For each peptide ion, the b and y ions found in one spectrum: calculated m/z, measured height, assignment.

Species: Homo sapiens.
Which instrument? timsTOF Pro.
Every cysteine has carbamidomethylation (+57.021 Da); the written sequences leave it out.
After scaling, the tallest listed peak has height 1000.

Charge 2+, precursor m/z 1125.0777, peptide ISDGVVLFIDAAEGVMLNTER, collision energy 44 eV
304.162 = 489 (y2+)
472.240 = 715 (b5+)
519.252 = 547 (y4+)
571.309 = 139 (b6+)
632.336 = 657 (y5+)
684.393 = 569 (b7+)
763.377 = 1000 (y6+)
831.461 = 438 (b8+)
862.445 = 496 (y7+)
919.467 = 854 (y8+)
944.545 = 270 (b9+)
1048.509 = 649 (y9+)
1059.572 = 876 (b10+)
1119.546 = 350 (y10+)
1130.609 = 168 (b11+)
1190.583 = 649 (y11+)
1418.694 = 219 (y13+)
1565.763 = 387 (y14+)
1617.819 = 212 (b16+)

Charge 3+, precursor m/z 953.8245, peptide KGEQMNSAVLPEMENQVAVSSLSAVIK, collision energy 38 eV
430.302 = 560 (y4+)
517.334 = 493 (y5+)
529.769 = 440 (b10++)
574.265 = 447 (b5+)
642.816 = 487 (b12++)
658.383 = 813 (y13++)
717.451 = 247 (y7+)
804.483 = 513 (y8+)
829.879 = 1000 (b15++)
846.377 = 380 (b8+)
893.909 = 953 (b16++)
901.472 = 527 (y17++)
903.551 = 380 (y9+)
943.443 = 340 (b17++)
945.446 = 353 (b9+)
958.014 = 620 (y18++)
974.588 = 433 (y10+)
978.961 = 420 (b18++)
1058.530 = 487 (b10+)
1073.656 = 220 (y11+)

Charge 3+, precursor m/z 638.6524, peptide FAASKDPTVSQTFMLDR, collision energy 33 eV
290.146 = 863 (y2+)
290.150 = 761 (b3+)
403.230 = 949 (y3+)
499.242 = 556 (y8++)
502.756 = 1000 (b10++)
534.270 = 581 (y4+)
548.776 = 812 (y9++)
599.300 = 718 (y10++)
620.304 = 521 (b6+)
681.339 = 829 (y5+)
705.340 = 598 (y12++)
782.387 = 863 (y6+)
818.404 = 590 (b8+)
848.422 = 906 (y15++)
910.445 = 359 (y7+)
917.473 = 556 (b9+)
997.477 = 248 (y8+)
1004.505 = 393 (b10+)
1294.646 = 444 (y11+)
1624.804 = 77 (y14+)

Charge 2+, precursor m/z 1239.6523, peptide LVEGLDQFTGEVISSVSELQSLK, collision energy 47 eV
347.229 = 616 (y3+)
475.287 = 739 (y4+)
512.308 = 500 (b5+)
588.372 = 1000 (y5+)
627.335 = 623 (b6+)
755.393 = 985 (b7+)
804.446 = 167 (y7+)
902.462 = 167 (b8+)
903.515 = 283 (y8+)
990.547 = 464 (y9+)
1003.509 = 159 (b9+)
1060.531 = 65 (b10+)
1077.579 = 65 (y10+)
1189.573 = 297 (b11+)
1190.663 = 398 (y11+)
1288.642 = 304 (b12+)
1289.731 = 203 (y12+)
1401.726 = 72 (b13+)
1418.774 = 304 (y13+)
1475.795 = 370 (y14+)

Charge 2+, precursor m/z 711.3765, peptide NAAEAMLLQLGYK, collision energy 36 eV
257.124 = 80 (b3+)
367.198 = 920 (y3+)
386.167 = 1000 (b4+)
457.204 = 464 (b5+)
480.282 = 608 (y4+)
588.245 = 160 (b6+)
608.340 = 400 (y5+)
701.329 = 304 (b7+)
721.424 = 544 (y6+)
834.508 = 464 (y7+)
965.549 = 568 (y8+)
1036.586 = 408 (y9+)
1165.629 = 416 (y10+)
1236.666 = 424 (y11+)

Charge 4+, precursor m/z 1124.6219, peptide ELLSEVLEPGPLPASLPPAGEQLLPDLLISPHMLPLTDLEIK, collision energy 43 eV
671.361 = 490 (b6+)
784.445 = 677 (b7+)
913.488 = 604 (b8+)
1067.562 = 1000 (b10+)
1377.261 = 531 (y25++)
1425.788 = 771 (y26++)
1645.905 = 552 (b16+)

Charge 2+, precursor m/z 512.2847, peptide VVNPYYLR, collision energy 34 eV
410.240 = 955 (b4+)
451.266 = 500 (y3+)
614.330 = 736 (y4+)
711.382 = 964 (y5+)
825.425 = 1000 (y6+)
924.494 = 273 (y7+)

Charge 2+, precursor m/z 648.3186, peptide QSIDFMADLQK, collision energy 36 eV
329.182 = 600 (b3+)
388.255 = 1000 (y3+)
444.209 = 864 (b4+)
503.282 = 864 (y4+)
574.320 = 791 (y5+)
705.360 = 709 (y6+)
852.428 = 682 (y7+)
908.382 = 682 (b8+)
967.455 = 482 (y8+)
1080.539 = 82 (y9+)
1167.571 = 673 (y10+)

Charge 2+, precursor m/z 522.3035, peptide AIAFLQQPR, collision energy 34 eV
272.172 = 459 (y2+)
400.230 = 627 (y3+)
528.289 = 643 (y4+)
641.373 = 875 (y5+)
788.441 = 1000 (y6+)
859.478 = 930 (y7+)

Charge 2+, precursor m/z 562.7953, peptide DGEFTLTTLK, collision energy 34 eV
260.197 = 529 (y2+)
302.098 = 336 (b3+)
361.245 = 43 (y3+)
449.167 = 240 (b4+)
462.292 = 711 (y4+)
550.214 = 149 (b5+)
575.376 = 461 (y5+)
676.424 = 1000 (y6+)
823.492 = 591 (y7+)
952.535 = 202 (y8+)
1009.556 = 111 (y9+)

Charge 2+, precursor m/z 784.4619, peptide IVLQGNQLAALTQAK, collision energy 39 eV
326.244 = 431 (b3+)
346.208 = 512 (y3+)
447.256 = 618 (y4+)
454.302 = 480 (b4+)
511.324 = 496 (b5+)
560.340 = 463 (y5+)
631.377 = 878 (y6+)
702.414 = 1000 (y7+)
753.425 = 585 (b7+)
815.499 = 715 (y8+)
866.509 = 317 (b8+)
937.547 = 447 (b9+)
943.557 = 447 (y9+)
1008.584 = 358 (b10+)
1057.600 = 496 (y10+)
1114.621 = 634 (y11+)
1242.680 = 528 (y12+)
1355.764 = 439 (y13+)